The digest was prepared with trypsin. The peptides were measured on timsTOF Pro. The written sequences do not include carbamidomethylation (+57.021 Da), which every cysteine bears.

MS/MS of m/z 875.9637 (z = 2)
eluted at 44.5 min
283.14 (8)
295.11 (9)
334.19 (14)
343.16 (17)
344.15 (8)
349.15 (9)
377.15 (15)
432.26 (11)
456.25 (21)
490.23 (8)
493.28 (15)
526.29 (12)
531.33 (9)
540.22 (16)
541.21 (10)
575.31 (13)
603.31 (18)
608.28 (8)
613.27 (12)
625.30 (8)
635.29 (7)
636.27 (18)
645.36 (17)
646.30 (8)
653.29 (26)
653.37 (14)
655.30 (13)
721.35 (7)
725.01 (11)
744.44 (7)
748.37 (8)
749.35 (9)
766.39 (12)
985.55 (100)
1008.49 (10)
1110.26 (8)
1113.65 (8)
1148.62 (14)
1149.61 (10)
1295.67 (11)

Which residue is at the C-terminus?
Lysine, written K.

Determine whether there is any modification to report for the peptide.
No, none.

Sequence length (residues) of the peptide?
Residues: 15.

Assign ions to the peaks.
343.16  int IND
377.15  int NDF
432.26  y(3)
456.25  b(4)
490.23  int INDF
493.28  y(9)(2+)
531.33  y(4)
575.31  a(5)
603.31  b(5)
645.36  y(5)
744.44  y(6)
748.37  b(6)-H2O
749.35  b(6)-NH3
766.39  b(6)
985.55  y(9)
1148.62  y(10)
1295.67  y(11)

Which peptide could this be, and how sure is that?
LINDFYPGSVNVVWK [near certain]

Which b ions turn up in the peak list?
b4, b5 and b6.

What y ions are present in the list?
y3, y4, y5, y6, y9, y10 and y11.

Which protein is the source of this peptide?
Uncharacterized protein (A0AC11CP05), residues 29 to 43.

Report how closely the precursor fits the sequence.
theoretical_mz=875.9618; error=+2.2 ppm.